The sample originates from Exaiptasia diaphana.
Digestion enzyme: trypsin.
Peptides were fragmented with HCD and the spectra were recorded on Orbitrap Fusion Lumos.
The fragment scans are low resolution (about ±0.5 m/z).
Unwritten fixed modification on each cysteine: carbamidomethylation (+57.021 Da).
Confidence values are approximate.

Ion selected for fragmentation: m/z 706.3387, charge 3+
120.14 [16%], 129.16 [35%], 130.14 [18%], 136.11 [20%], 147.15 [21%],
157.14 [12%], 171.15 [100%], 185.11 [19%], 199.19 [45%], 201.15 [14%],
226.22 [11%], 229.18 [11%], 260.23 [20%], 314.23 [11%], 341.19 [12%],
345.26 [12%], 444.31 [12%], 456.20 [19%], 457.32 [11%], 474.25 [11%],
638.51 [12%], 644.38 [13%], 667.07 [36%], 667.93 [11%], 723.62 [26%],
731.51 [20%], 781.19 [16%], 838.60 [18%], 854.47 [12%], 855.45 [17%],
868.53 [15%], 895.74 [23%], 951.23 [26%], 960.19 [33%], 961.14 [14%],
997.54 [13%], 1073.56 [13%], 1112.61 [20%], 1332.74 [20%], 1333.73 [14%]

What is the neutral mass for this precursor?
It comes to 2115.994 Da, via (m/z − 1.00728) × 3.

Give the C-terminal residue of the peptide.
Lysine [K].

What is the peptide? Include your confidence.
#1 VVENDDLGYDEHSAEALIK, very strong

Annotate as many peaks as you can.
147.15: y1
260.23: y2
444.31: y4
644.38: y6
731.51: y7
868.53: y8
997.54: y9
1112.61: y10
638.51: y11^2
1332.74: y12
667.07: y12^2
723.62: y13^2
781.19: y14^2
838.60: y15^2
895.74: y16^2
960.19: y17^2
199.19: b2
129.16: y1-H2O
171.15: a2
136.11: imm. Y
1333.73: y12 M+1

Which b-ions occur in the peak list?
b2.